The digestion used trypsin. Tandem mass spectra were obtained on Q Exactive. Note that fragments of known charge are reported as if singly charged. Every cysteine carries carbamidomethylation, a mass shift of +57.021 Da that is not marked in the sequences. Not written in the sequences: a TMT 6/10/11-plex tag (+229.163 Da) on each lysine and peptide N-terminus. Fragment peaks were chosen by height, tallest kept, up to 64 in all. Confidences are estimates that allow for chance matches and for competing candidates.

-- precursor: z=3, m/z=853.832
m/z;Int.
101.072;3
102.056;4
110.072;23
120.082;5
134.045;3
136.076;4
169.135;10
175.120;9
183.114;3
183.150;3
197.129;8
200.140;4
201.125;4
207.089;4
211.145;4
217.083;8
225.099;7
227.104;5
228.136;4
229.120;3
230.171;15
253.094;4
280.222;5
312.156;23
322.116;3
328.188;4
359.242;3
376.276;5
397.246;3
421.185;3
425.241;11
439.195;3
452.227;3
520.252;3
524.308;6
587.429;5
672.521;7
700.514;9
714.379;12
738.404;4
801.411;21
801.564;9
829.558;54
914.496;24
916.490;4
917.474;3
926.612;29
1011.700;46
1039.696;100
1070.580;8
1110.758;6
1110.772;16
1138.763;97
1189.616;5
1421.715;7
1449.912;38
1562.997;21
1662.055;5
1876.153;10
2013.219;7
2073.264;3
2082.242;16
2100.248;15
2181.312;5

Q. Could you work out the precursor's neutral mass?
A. In daltons, 2558.474, from (m/z − 1.00728) × 3.

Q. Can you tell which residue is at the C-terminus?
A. Aspartate, written D.

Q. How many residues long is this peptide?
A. 19 residues.

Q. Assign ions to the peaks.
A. y1+ +D = 134.045; b1+ +K = 587.429; b2+ +I = 700.514; b3+ +E = 829.558; b4+ +P = 926.612; b5+ +L = 1039.696; b6+ +V = 1138.763; b9+ +PVD = 1449.912; b10+ +L = 1562.997; b11+ +V = 1662.055; b13+ +VD = 1876.153; b14+ +H = 2013.219; b15+ +S = 2100.248; b15-H2O+ = 2082.242; b16-H2O+ = 2181.312; a2+ = 672.521; a3+ = 801.564; a5+ = 1011.700; a6+ = 1110.772; internal VP-CO = 169.135; internal PL-CO = 183.150; internal VP = 197.129; internal VQ-CO = 200.140; internal DL-CO = 201.125; internal HS-H2O = 207.089; internal PL = 211.145; internal HS = 225.099; internal EP = 227.104; internal VQ = 228.136; internal DL = 229.120; internal DH = 253.094; internal PVD = 312.156; internal VDL = 328.188; internal PVDL = 425.241; internal VDHS = 439.195; internal HSVQ = 452.227; internal PVDLV = 524.308; immonium Q = 101.072; immonium E = 102.056; immonium H = 110.072; whole tag = 230.171

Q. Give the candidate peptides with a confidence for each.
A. {"KIEPLVPVDLVVDHSVQVD": "99%"}